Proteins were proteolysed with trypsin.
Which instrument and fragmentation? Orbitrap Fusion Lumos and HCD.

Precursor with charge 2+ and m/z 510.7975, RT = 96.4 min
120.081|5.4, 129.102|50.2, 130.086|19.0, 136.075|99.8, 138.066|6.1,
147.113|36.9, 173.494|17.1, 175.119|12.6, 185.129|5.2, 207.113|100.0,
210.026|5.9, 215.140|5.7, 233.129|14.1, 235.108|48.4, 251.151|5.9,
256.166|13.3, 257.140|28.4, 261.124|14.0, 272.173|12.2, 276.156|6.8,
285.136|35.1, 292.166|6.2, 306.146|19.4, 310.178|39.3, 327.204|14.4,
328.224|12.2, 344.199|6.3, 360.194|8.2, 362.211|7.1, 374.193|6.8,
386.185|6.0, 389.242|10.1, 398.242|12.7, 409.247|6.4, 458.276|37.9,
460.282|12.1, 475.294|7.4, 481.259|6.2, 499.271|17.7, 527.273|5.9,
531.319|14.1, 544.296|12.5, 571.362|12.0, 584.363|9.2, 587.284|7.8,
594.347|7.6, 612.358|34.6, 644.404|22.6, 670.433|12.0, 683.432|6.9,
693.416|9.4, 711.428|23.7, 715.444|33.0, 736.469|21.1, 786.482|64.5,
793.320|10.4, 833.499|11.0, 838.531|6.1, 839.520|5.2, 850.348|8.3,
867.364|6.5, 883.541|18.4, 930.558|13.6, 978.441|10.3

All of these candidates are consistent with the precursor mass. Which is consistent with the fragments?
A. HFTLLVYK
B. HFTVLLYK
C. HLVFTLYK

Answer: A
b and y ions matched to peaks: 10 for A, 7 for B and 5 for C.

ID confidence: 99%
Fragment assignments: 147.113 [y1] | 310.178 [y2] | 409.247 [y3] | 736.469 [y6] | 883.541 [y7] | 285.136 [b2] | 386.185 [b3] | 499.271 [b4] | 612.358 [b5] | 711.428 [b6] | 129.102 [y1-18] | 130.086 [y1-17] | 292.166 [y2-18] | 481.259 [b4-18] | 594.347 [b5-18] | 693.416 [b6-18] | 257.140 [a2] | 584.363 [a5] | 683.432 [a6] | 328.224 [internal TLL] | 344.199 [internal FTL-18] | 362.211 [internal FTL] | 475.294 [internal FTLL] | 120.081 [imm(F)] | 136.075 [imm(Y)]